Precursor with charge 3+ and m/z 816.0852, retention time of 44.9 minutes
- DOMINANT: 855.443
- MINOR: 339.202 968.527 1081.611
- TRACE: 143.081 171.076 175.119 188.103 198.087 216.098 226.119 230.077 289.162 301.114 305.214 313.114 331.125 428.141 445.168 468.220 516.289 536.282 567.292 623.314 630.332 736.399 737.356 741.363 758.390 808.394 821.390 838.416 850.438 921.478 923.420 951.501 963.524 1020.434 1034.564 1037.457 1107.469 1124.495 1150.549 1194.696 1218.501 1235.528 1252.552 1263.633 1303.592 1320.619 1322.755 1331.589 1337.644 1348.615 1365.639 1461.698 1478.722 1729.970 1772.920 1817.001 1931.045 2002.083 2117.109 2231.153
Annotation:
- 855.443: y7
- 1081.611: y9
- 968.527: y8
- 339.202: internal IPQ
- 838.416: y7-NH3
- 216.098: internal TN
- 1194.696: y10
- 630.332: y5
- 188.103: internal TN-CO
- 758.390: y6
- 1235.528: b9-NH3
- 1348.615: b10-NH3
- 1365.639: b10
- 1252.552: b9
- 1124.495: b8
- 175.119: y1
- 1322.755: y11
- 468.220: internal PQNQ
- 305.214: whole tag
- 226.119: internal PQ
- 1337.644: a10
- 951.501: y8-NH3
- 1107.469: b8-NH3
- 198.087: internal TN-H2O
- 230.077: internal ND
- 741.363: y6-NH3
- 567.292: internal PQNQV
- 331.125: internal TND
- 1461.698: b11-NH3
- 1478.722: b11
- 289.162: y2
- 301.114: internal NDA
- 516.289: y4
- 313.114: internal TND-H2O
Sequence: [+304.2071]-NTNDANSCQIIIPQNQVNR
Probability correct: 95%
Also possible: -
Mods: a TMTpro tag on the N-terminus | Calculated mass: 2445.2355 Da | Precursor error: -0.7 ppm | Bonds covered: 10 of 18 | Precursor neutral mass: 2445.234 Da

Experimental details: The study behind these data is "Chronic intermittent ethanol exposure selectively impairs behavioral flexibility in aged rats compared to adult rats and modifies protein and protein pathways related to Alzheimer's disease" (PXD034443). Taxon: Rattus norvegicus. Recorded for this sample: material: hippocampus; time: aged (70 weeks old at start); tmt mix: ethanol gavage and water gavage rats; fraction: 24. The protease here was trypsin. The spectra were recorded on Q Exactive HF.